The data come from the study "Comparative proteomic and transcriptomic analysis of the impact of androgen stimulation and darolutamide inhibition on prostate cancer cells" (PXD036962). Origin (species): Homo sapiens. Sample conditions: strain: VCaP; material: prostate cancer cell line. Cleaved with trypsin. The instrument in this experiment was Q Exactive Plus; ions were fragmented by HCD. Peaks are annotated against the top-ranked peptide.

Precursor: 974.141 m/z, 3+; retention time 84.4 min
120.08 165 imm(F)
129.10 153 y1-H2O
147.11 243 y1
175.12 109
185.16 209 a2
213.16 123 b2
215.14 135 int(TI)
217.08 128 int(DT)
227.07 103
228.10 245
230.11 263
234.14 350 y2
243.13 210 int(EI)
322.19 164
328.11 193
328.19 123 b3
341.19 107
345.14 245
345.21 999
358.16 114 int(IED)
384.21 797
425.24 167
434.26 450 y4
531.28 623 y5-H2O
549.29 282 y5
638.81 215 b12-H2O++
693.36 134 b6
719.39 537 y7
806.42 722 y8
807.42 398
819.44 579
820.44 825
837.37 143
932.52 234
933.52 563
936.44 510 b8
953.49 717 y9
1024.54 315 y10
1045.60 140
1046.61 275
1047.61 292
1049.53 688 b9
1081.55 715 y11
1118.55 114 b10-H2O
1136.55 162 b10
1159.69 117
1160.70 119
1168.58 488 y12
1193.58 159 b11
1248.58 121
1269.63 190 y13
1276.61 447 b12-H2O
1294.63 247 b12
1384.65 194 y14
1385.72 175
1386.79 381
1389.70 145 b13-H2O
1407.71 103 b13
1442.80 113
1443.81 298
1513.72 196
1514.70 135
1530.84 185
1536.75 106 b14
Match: VLDLDHNEISGTIEDTSGAFSGLDSLSK
Match probability: 0.99
Not ruled out: -
Modified residues: none | Share of listed intensity explained: 54% | Bonds covered: 21 of 27 | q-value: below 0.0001 | Measured neutral mass: 2919.401 Da | Order taken from the database: V1-L2, L4-H6, N7-E8, G22-L23, S25-L26